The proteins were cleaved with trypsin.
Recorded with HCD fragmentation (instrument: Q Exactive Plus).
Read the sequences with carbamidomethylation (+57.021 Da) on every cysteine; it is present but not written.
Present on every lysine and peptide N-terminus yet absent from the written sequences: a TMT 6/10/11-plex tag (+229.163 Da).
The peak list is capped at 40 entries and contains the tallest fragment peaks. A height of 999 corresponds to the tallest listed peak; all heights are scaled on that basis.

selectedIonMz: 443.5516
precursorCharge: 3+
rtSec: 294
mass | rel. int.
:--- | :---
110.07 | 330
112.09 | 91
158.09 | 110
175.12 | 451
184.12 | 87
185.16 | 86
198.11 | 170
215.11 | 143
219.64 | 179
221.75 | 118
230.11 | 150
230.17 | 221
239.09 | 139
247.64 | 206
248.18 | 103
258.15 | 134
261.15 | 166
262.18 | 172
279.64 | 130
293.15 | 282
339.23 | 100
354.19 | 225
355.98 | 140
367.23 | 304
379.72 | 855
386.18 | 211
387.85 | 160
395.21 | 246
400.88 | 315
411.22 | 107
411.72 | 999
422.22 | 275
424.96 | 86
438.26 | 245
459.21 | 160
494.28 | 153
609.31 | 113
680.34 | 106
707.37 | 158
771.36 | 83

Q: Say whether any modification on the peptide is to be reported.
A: Yes. Modification list: oxidation on M3 and oxidation on M8.

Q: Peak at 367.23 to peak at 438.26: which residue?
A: Spacing 71.03 -> alanine (A), residue mass 71.04.

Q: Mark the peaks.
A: 175.12 -> y1 | 459.21 -> y3 | 230.11 -> y3++ | 279.64 -> y4++ | 367.23 -> b1 | 184.12 -> b1++ | 438.26 -> b2 | 219.64 -> b2++ | 293.15 -> b3++ | 771.36 -> b5 | 386.18 -> b5++ | 158.09 -> y1-NH3 | 258.15 -> y2-CH4SO | 395.21 -> y3-CH4SO | 198.11 -> y3-CH4SO++ | 494.28 -> y4-CH4SO | 247.64 -> y4-CH4SO++ | 609.31 -> y5-CH4SO | 680.34 -> y6-CH4SO | 707.37 -> b5-CH4SO | 339.23 -> a1 | 422.22 -> precursor-CH4SO+++ | 110.07 -> Imm-H | 112.09 -> Imm-R-NH3 | 230.17 -> whole tag

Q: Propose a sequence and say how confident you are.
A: HAM[Oxidation]ADVHM[Oxidation]R
Confidence: 99%